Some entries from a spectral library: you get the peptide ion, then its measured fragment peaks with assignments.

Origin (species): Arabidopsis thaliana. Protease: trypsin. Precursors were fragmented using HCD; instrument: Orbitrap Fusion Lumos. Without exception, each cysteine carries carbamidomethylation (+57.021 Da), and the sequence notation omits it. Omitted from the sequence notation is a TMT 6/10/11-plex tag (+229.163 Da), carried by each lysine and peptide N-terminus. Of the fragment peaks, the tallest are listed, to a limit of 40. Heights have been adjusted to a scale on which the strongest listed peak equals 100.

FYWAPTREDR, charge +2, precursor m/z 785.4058
136.076 8 imm Y
175.119 51 y1
178.306 14
178.316 9
200.103 9
230.170 54 tag ion
240.098 15
248.181 12
290.146 12 y2
311.135 16
328.162 10
349.244 10 a1
376.276 27
377.239 25 b1
439.193 8
504.335 20
540.303 18 b2
617.418 23
662.359 13
698.349 57 b9²⁺
707.355 25
726.382 16 b3
734.915 9
746.388 8
755.387 33
764.395 15
766.350 8
767.888 26
776.399 100 prec-H2O²⁺
797.418 25 b4
803.499 17
874.535 16
1002.593 7
1238.562 8
1252.669 10
1323.696 7
1394.667 10
1395.683 42 b9
1411.725 8
1412.712 7
Estimated confidence: almost certain

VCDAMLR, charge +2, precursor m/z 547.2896
158.092 6 y1-NH3
175.119 38 y1
178.307 19
178.317 7
230.170 33 tag ion
271.176 8 y2-NH3
273.213 4
288.203 36 y2
301.244 5 a1
329.239 7 b1
345.198 9
376.276 9
400.276 6
490.281 30 y4
514.848 100
537.795 7
538.289 6 prec-H2O²⁺
599.410 5
604.297 28 b3
606.309 18
675.334 22 b4
691.399 4
719.394 13
748.412 12
765.339 7 y6
778.381 4 a5
790.432 9
805.394 17
806.379 25 b5
864.472 4
870.559 4
871.562 9
919.462 7 b6
934.476 5
935.471 18
936.453 18
937.469 12
937.489 12
939.454 7
939.517 6
Estimated confidence: almost certain

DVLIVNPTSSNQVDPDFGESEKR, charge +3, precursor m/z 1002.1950
175.119 4 y1
178.304 5
178.314 16
230.170 10 tag ion
248.180 5
266.692 10 y2²⁺
345.198 10 b1
374.730 6 y4²⁺
416.271 4 a2
444.266 10 b2
532.378 3 y2
540.795 4
541.296 41 y7²⁺
557.350 28 b3
638.333 4 y9-H2O²⁺
642.439 4 a4
646.834 5
647.336 100 y9²⁺
670.434 42 b4
702.443 3
769.503 31 b5
829.368 6
883.546 36 b6
934.515 5 y6
996.190 3 prec-H2O³⁺
996.518 8 prec-NH3³⁺
1061.519 8 y17²⁺
1081.588 11 y7
1110.029 4 y18-NH3²⁺
1118.538 5 y18²⁺
1135.546 3
1136.542 6
1276.640 6 y9-NH3
1292.664 3
1293.664 43 y9
1408.690 9 y10
1424.221 4
1507.758 4 y11
1711.903 8 b14
1957.783 6
Estimated confidence: almost certain

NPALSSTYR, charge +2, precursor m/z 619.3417
136.076 15 imm Y
175.119 30 y1
178.308 34
188.160 10
230.171 100 tag ion
289.208 8
316.219 28 a1
317.202 14
321.156 12 y2-NH3
344.214 62 b1
376.276 19
436.277 8
447.314 19
464.271 11
512.304 20 b3
518.351 25
592.330 21
610.338 10 prec-H2O²⁺
610.835 12 prec-H2O²⁺+i
610.856 12
625.389 18 b4
646.409 20
712.419 11 b5
720.388 17
726.379 9 y6
774.467 8
781.442 10 b6-H2O
791.424 16
797.416 8 y7
799.450 9 b6
862.460 15
882.488 9 b7-H2O
894.469 97 y8
900.499 13 b7
921.534 13
1008.515 14
1062.563 9
1079.583 37
1080.593 61
1084.583 9
Estimated confidence: almost certain

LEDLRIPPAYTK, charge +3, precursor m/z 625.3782
120.081 4
136.076 8 imm Y
175.119 8
178.307 9
178.317 4
230.170 13 tag ion
248.181 4
343.255 4 b1
376.276 8 y1
395.204 4
428.759 25 b5²⁺
453.269 18 y6²⁺
471.303 4
472.298 6 b2
473.256 6
477.324 6 y2
515.340 7
587.324 65 b3
610.704 4
636.346 4
640.388 6 y3
643.901 4
644.404 100 y9²⁺
702.419 4
710.330 4
711.425 5 y4
759.435 4
788.436 5
789.440 6
808.477 13 y5
822.982 6
839.484 11 b5-NH3
850.490 6
858.499 14
859.000 42
905.530 25 y6
911.450 4
952.569 6 b6-NH3
1018.615 4 y7
1130.674 6
Estimated confidence: almost certain

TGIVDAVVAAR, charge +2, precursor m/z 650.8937
136.076 11
158.092 15 y1-NH3
175.119 65 y1
175.156 10
178.311 51
229.130 12 y2-NH3
230.170 89 tag ion
248.181 19
300.167 13 y3-NH3
331.218 21 b1
359.029 29
376.276 25
388.240 17 b2
393.732 17
443.267 16
473.330 19 a3
490.320 10
501.324 31 b3
515.303 26
561.355 13
586.368 100 y6
600.393 15 b4
628.385 17
634.271 10
641.888 18 prec-H2O²⁺
701.395 19 y7
715.419 78 b5
737.430 10
741.472 13
786.456 51 b6
787.527 15
800.464 25 y8
885.525 56 b7
970.569 45 y10
984.592 23 b8
1055.631 14 b9
1071.613 33
1126.655 11
1142.649 50
1143.654 99
Estimated confidence: almost certain